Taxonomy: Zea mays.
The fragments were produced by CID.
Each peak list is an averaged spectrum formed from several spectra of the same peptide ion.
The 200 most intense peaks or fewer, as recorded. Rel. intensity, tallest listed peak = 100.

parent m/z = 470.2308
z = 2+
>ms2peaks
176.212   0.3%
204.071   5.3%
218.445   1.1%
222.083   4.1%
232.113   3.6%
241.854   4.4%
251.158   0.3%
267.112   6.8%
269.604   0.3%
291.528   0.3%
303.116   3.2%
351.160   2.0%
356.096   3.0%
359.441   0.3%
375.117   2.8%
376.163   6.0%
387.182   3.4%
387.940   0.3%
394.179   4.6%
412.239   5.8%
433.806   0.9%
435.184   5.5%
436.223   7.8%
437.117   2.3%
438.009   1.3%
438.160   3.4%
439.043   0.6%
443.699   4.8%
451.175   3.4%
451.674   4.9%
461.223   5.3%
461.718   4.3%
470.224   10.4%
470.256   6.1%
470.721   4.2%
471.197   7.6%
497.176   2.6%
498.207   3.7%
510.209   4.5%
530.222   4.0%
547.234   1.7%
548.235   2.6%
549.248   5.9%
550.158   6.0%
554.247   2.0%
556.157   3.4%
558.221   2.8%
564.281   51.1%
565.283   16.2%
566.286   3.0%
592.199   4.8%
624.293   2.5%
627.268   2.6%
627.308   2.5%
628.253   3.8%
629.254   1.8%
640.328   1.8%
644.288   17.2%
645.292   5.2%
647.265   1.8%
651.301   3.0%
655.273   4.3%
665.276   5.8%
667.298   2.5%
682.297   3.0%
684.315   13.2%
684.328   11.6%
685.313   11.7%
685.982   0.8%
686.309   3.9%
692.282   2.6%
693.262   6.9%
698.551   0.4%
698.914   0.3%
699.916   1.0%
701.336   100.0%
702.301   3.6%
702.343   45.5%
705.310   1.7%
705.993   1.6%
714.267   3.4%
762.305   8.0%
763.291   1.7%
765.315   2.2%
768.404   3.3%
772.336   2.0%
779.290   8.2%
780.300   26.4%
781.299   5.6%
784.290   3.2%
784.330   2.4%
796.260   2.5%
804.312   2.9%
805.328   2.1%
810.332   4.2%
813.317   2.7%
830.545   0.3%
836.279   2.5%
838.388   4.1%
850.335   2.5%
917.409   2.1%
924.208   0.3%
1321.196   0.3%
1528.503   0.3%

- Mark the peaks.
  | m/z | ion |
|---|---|
| 701.34 | y5 |
| 564.28 | y4 |
| 702.34 | y5 13C |
| 565.28 | y4 13C |
| 684.32 | y5-NH3 |
| 685.31 | y5-NH3 13C |
| 470.22 | precursor++ |
| 436.22 | y3 |
| 376.16 | b3 |
| 461.22 | precursor-H2O++ |
| 461.72 | precursor-NH3++ |
| 470.72 | precursor++ 13C |
| 838.39 | y6 |
| 686.31 | y5-NH3 13C2 |
| 566.29 | y4 13C2 |
| 651.30 | b5 |
| 765.32 | b6 |

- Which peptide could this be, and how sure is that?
  THHQFNR [0.99]